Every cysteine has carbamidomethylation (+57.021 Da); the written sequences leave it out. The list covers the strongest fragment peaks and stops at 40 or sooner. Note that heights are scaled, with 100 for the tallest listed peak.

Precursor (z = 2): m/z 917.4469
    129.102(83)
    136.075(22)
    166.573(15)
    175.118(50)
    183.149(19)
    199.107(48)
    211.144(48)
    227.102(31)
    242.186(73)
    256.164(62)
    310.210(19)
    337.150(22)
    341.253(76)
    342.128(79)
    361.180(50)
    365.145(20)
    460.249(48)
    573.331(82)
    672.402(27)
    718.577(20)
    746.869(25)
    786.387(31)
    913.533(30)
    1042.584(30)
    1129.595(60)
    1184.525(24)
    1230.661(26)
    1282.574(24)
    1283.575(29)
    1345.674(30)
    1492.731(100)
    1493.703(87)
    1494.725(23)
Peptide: FDPEDTSEQLVIVGER (0.99)
Modified residues: none
Molecular formula: C79H124N20O30
Cleavages seen: 11 of 15
Precursor neutral mass: 1832.879 Da
Residues whose order the peaks leave open: F1-D2, P3-E4, Q9-L10, G14-E15
Marked peaks:
175.118: y1
361.180: y3
460.249: y4
573.331: y5
672.402: y6
913.533: y8
1042.584: y9
1129.595: y10
1230.661: y11
1345.674: y12
786.387: y14²⁺
342.128: internal DPE

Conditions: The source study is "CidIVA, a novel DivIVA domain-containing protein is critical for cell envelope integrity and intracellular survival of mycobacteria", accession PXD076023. Experimental condition: organism: Mycobacterium smegmatis; material: cell lysate immunoprecipitate; treatment: anti-FLAG pull-down; time: 12 h growth. Cleavage enzyme: trypsin. Note that the data were acquired on orbitrap with HCD fragmentation.